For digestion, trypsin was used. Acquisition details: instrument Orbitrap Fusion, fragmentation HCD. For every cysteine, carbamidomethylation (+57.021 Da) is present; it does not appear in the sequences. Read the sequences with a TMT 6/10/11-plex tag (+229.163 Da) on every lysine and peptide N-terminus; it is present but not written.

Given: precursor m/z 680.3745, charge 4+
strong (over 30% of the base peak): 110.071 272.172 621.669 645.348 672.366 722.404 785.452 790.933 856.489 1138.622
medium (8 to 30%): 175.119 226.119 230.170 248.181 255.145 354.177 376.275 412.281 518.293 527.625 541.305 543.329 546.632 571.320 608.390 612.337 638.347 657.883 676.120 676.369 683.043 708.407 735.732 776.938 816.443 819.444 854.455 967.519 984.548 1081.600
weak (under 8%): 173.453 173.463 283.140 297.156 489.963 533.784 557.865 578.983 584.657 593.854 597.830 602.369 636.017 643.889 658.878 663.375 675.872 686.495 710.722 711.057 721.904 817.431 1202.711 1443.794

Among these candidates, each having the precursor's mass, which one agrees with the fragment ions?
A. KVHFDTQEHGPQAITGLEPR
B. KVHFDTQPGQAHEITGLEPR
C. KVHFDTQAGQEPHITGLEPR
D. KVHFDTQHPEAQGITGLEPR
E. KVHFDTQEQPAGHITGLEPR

A, which is KVHFDTQEHGPQAITGLEPR.

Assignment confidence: secure
Ion assignments:
| m/z | ion |
|---|---|
| 272.172 | y2+ |
| 722.404 | b8++ |
| 672.366 | y6+ |
| 856.489 | y8+ |
| 621.669 | b12+++ |
| 110.071 | immonium H |
| 785.452 | y7+ |
| 645.348 | b13+++ |
| 1138.622 | y11+ |
| 790.933 | b9++ |
| 1081.600 | y10+ |
| 657.883 | b7++ |
| 546.632 | b10+++ |
| 543.329 | b5++ |
| 571.320 | y5+ |
| 819.444 | b10++ |
| 527.625 | b9+++ |
| 984.548 | y9+ |
| 230.170 | intact tag |
| 255.145 | y2-NH3+ |
| 412.281 | b3++ |
| 175.119 | y1+ |
| 683.043 | b14+++ |
| 676.120 | parent-NH3++++ |
| 967.519 | b13++ |
| 541.305 | y10++ |
| 354.177 | internal-GPQA |
| 676.369 | parent-NH3++++ 13C |
| 735.732 | b16+++ |
| 226.119 | internal-PQ |
| 816.443 | b18+++ |
| 638.347 | y12++ |
| 578.983 | b11+++ |
| 593.854 | b6++ |
| 297.156 | internal-PQA |
| 1443.794 | b8+ |
| 283.140 | internal-GPQ |
| 686.495 | b2+ |
| 675.872 | parent-H2O++++ |